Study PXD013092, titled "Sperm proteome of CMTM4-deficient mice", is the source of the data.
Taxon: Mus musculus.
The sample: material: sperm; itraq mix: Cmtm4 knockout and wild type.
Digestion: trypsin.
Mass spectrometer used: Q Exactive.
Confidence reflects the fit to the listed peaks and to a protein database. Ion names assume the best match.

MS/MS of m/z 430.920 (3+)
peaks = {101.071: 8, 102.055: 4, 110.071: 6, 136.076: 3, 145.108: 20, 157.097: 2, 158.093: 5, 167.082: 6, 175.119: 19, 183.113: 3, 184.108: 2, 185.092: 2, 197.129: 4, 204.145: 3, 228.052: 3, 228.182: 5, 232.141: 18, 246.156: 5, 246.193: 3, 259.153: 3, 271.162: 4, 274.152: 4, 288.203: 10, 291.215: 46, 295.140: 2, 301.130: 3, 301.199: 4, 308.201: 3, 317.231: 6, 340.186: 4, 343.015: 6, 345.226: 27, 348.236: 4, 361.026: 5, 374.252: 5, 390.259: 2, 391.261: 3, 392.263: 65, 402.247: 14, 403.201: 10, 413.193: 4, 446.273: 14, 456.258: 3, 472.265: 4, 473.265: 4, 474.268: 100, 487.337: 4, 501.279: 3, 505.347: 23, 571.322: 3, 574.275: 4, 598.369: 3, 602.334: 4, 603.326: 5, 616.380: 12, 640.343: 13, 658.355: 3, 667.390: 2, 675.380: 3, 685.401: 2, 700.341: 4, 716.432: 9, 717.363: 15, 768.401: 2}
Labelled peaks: 291.215 is y1 | 392.263 is y2 | 505.347 is y3 | 232.141 is b1 | 345.226 is b2 | 474.268 is b3 | 571.322 is b4 | 658.355 is b5 | 374.252 is y2-H2O | 487.337 is y3-H2O | 616.380 is y4-NH3 | 308.201 is y4-H2O++ | 456.258 is b3-H2O | 640.343 is b5-H2O | 768.401 is b6-H2O | 204.145 is a1 | 317.231 is a2 | 446.273 is a3 | 157.097 is int. PS-CO | 167.082 is int. PS-H2O | 185.092 is int. PS | 340.186 is int. LEP | 101.071 is imm. Q | 102.055 is imm. E | 145.108 is tag ion
Shortlist:
- (+144.10)-SLEPSQLTK(+144.10), 99%
Modifications: an iTRAQ 4-plex tag on the N-terminus and an iTRAQ 4-plex tag on K9
Elemental formula: C51[13C]6H99N13[15N]2O18
Calculated monoisotopic mass: 1289.7435 Da
Explained intensity: 67%
Bond coverage: 8 of 8
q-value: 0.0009
Protein: Leucine rich repeat containing 37A (Lrrc37a, B1AWG4)
Position in protein: 3159-3167
Measured neutral mass: 1289.738 Da